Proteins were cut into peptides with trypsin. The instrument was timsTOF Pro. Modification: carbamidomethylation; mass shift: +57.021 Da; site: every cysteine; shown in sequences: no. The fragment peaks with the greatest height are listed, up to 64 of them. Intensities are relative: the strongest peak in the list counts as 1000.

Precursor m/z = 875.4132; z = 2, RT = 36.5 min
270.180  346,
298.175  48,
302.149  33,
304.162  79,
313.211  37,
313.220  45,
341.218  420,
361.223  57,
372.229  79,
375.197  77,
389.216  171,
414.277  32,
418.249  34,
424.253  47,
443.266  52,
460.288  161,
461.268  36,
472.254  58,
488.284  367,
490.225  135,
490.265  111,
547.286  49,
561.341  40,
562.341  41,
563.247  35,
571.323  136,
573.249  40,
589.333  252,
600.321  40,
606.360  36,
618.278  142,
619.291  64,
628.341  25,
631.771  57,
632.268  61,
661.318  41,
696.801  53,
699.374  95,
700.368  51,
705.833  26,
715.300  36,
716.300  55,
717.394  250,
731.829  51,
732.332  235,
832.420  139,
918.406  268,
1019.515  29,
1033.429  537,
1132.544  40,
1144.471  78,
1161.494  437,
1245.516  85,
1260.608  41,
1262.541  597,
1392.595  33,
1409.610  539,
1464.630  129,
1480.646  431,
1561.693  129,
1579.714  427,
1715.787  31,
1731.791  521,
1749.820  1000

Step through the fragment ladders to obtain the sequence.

A precursor at m/z 875.4132 with charge 2+ means a neutral mass of 1748.812 Da.

y series, read from the C-terminus, beginning at water plus a proton (19.018):
y2 304.162: +285.144 = a gap consistent with E + R, or V + W
y3 375.197: +71.035 = A
y4 490.225: +115.028 = D
y5 618.278: +128.053 = Q
y6 732.332: +114.054 = N
y7 918.406: +186.074 = W
y8 1033.429: +115.023 = D
y9 1161.494: +128.065 = Q
y10 1262.541: +101.047 = T
y11 1409.610: +147.069 = F
y12 1480.646: +71.036 = A
y13 1579.714: +99.068 = V
Subtract the last y ion from the whole peptide (MH+): 170.11 = a gap consistent with A + V, or G + L/I

b ladder (N-terminus first), start = proton (1.007):
b(n) 270.180: +269.173 = a gap consistent with L/I + R
b(n) 341.218: +71.038 = A
b(n) 488.284: +147.066 = F
b(n) 589.333: +101.049 = T
b(n) 717.394: +128.061 = Q
b(n) 832.420: +115.026 = D
b(n) 1132.544: +300.124 = a gap consistent with H + Y, or N + W
b(n) 1260.608: +128.064 = Q

These steps get as far as <gap 170.11>VAFTQDWNQDA<gap 285.144>, leaving the gaps open.

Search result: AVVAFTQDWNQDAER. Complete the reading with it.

170.11 = AV (calculated 170.106)
285.144 = ER (calculated 285.144)
The whole peptide comes to 1748.812 Da, against 1748.812 measured.

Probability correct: 99%
Peak annotations: 270.18: b3; 304.16: y2; 341.22: b4; 375.20: y3; 488.28: b5; 490.23: y4; 561.34: a6; 571.32: b6-H2O; 589.33: b6; 618.28: y5; 631.77: y10++; 632.27: y10++ isotope; 696.80: y11-NH3++; 700.37: b7-NH3; 715.30: y6-NH3; 717.39: b7; 732.33: y6; 832.42: b8; 918.41: y7; 1033.43: y8; 1132.54: b10; 1144.47: y9-NH3; 1161.49: y9; 1245.52: y10-NH3; 1260.61: b11; 1262.54: y10; 1409.61: y11; 1480.65: y12; 1561.69: y13-H2O; 1579.71: y13; 1749.82: p